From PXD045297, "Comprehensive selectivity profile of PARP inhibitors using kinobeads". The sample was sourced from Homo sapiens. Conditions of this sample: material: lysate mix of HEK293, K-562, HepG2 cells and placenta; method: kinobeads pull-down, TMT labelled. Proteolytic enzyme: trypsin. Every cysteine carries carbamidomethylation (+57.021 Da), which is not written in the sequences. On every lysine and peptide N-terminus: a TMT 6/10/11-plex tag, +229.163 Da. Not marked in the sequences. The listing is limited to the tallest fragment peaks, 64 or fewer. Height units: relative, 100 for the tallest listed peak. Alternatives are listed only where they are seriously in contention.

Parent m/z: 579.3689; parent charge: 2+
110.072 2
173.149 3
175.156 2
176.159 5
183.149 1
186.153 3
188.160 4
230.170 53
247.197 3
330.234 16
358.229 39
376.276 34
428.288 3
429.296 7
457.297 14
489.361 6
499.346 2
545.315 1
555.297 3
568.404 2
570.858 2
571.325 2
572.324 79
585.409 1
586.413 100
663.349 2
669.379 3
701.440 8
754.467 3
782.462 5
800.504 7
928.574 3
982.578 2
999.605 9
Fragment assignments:
| m/z | ion |
|---|---|
| 230.170 | tag ion |
| 376.276 | y1 |
| 457.297 | b3 |
| 489.361 | y2 |
| 568.404 | y3-H2O |
| 570.858 | precursor-NH3 2+ |
| 572.324 | b4 |
| 586.413 | y3 |
| 669.379 | b5 |
| 701.440 | y4 |
| 754.467 | a6 |
| 782.462 | b6 |
Putative IDs:
1) IGGDPLK (0.60)